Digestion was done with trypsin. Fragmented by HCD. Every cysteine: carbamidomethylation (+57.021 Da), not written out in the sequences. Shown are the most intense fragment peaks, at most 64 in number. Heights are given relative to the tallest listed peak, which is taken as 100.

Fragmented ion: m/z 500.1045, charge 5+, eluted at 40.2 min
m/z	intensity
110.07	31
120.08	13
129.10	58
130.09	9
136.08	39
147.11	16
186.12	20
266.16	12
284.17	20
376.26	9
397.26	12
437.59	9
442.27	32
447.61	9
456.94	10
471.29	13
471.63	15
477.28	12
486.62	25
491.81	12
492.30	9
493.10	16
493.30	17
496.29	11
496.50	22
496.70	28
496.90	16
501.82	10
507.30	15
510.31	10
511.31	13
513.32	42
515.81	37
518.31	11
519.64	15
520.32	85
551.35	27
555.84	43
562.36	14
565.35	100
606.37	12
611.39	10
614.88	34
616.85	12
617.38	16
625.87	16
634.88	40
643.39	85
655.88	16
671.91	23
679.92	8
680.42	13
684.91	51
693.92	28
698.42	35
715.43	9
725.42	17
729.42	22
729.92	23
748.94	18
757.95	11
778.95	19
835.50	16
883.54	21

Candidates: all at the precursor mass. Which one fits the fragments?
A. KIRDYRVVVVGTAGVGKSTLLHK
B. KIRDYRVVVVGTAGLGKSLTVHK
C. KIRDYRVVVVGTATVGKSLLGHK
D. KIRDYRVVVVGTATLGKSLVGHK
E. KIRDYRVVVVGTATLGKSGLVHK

A fits best.

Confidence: near certain
Labelled peaks:
- 110.07: imm. H
- 129.10: y1-H2O
- 130.09: y1-NH3
- 136.08: imm. Y
- 147.11: y1
- 186.12: int(GK)
- 266.16: y2-H2O
- 284.17: y2
- 397.26: y3
- 442.27: y8²⁺
- 491.81: y9²⁺
- 496.29: b4-NH3
- 496.50: precursor-H2O⁵⁺
- 496.70: precursor-NH3⁵⁺
- 496.90: precursor-NH3⁵⁺ 13C
- 507.30: b8-NH3²⁺
- 511.31: y10-H2O²⁺
- 513.32: b4
- 515.81: b8²⁺
- 518.31: int(YRVV)
- 520.32: y10²⁺
- 555.84: y11²⁺
- 565.35: b9²⁺
- 606.37: y12²⁺
- 611.39: y5
- 614.88: b10²⁺
- 625.87: y13-H2O²⁺
- 634.88: y13²⁺
- 643.39: b11²⁺
- 680.42: y6-H2O
- 684.91: b12-H2O²⁺
- 693.92: b12²⁺
- 698.42: y6
- 725.42: y15-NH3²⁺
- 748.94: b14-H2O²⁺
- 757.95: b14²⁺
- 883.54: y8